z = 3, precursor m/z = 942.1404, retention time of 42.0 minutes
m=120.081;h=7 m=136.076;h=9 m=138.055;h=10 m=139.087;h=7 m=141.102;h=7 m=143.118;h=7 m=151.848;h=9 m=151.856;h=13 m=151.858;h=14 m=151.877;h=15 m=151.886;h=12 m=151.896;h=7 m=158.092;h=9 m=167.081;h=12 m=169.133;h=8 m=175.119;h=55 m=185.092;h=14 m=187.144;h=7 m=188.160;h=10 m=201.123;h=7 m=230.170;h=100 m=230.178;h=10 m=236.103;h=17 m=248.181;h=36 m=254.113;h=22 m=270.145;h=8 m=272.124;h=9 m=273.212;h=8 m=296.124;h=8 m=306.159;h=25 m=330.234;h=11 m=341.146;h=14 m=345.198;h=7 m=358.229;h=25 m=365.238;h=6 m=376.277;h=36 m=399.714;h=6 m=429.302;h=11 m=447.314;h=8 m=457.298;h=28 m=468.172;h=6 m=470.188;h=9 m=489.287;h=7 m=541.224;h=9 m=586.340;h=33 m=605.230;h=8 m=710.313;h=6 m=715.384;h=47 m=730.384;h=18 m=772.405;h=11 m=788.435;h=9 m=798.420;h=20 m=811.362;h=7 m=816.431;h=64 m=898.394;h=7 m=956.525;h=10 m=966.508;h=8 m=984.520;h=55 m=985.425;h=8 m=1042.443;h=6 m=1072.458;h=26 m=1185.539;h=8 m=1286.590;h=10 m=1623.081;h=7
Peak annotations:
- y1, 175.12
- y2, 306.16
- y6, 710.31
- y7, 811.36
- y8, 898.39
- y9, 985.43
- y10, 1072.46
- y11, 1185.54
- y12, 1286.59
- b2, 358.23
- b3, 457.30
- b4, 586.34
- b5, 715.38
- b6, 816.43
- b8, 984.52
- y1-NH3, 158.09
- b6-H2O, 798.42
- b8-H2O, 966.51
- a2, 330.23
- a3, 429.30
- a6, 788.44
- a8, 956.53
- PS-H2O internal, 167.08
- PS internal, 185.09
- SL internal, 201.12
- PSS-H2O internal, 254.11
- TPA internal, 270.15
- PSS internal, 272.12
- cleaved tag, 230.17
First choice: [TMT6plex]-GAVEETPAPSSLGITLSSSTSTSEMR
Certainty: confident
Close rivals: nothing close
Molecular formula: C114[13C]4H199N30[15N]O46S
Precursor mass error: -0.6 ppm
Matched intensity: 63%
Backbone bonds with an ion: 15 of 25
Source protein: Multiple PDZ domain protein (Mpdz, O55164)
Position in protein: 337-362
Residues the ladder does not order: G1-A2, P7-A8, P9-I14, S21-E24

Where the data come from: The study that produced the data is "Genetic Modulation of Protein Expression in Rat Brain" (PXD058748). Sampled organism(s): Rattus norvegicus. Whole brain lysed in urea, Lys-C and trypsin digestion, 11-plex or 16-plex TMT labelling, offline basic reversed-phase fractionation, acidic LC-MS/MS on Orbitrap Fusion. The sample: material: whole brain. Enzymatic digestion was performed using trypsin. The instrument was Orbitrap Fusion, and the fragmentation method was HCD.